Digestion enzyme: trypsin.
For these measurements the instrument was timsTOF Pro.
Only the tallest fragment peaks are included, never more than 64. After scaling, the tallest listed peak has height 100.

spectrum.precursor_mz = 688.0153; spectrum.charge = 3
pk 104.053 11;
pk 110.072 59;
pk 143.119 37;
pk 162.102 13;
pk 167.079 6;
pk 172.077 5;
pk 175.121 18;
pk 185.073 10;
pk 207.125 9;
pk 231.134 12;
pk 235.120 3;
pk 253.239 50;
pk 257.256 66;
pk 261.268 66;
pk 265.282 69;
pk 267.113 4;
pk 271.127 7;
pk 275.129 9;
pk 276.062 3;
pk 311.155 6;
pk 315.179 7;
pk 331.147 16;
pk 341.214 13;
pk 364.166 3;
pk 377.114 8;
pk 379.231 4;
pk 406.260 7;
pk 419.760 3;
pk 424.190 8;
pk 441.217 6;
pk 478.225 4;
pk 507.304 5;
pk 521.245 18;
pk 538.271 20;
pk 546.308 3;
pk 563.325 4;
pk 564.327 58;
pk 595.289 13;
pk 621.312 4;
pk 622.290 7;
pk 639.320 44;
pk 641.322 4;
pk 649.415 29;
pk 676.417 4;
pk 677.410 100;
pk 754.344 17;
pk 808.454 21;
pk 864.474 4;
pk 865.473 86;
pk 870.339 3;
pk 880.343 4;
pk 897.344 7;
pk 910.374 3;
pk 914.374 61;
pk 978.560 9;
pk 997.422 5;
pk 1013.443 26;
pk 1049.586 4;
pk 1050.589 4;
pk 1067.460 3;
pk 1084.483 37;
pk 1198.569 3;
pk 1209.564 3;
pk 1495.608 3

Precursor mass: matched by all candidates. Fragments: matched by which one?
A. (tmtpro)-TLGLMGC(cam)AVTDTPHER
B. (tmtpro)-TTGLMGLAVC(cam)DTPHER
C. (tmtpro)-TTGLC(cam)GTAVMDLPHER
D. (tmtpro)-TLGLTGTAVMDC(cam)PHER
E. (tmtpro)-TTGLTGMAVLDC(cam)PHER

B = (tmtpro)-TTGLMGLAVC(cam)DTPHER. Number of matched b and y ions: 6 for A, 16 for B, 7 for C, 4 for D and 7 for E.

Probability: 99%
Fragment ions:
m/z 175.121: y1 +R
m/z 441.217: y3 +HE
m/z 538.271: y4 +P
m/z 639.320: y5 +T
m/z 754.344: y6 +D
m/z 914.374: y7 +C(cam)
m/z 1013.443: y8 +V
m/z 1084.483: y9 +A
m/z 406.260: b1 +(tmtpro)-T
m/z 507.304: b2 +T
m/z 564.327: b3 +G
m/z 677.410: b4 +L
m/z 808.454: b5 +M
m/z 865.473: b6 +G
m/z 978.560: b7 +L
m/z 1049.586: b8 +A
m/z 424.190: y3-NH3
m/z 521.245: y4-NH3
m/z 621.312: y5-H2O
m/z 622.290: y5-NH3
m/z 311.155: y5-H2O++
m/z 897.344: y7-NH3
m/z 1067.460: y9-NH3
m/z 649.415: a4
m/z 207.125: int. PH-CO
m/z 235.120: int. PH
m/z 276.062: int. C(cam)D
m/z 341.214: int. GLAV
m/z 104.053: imm M
m/z 110.072: imm H
m/z 1050.589: b8 13C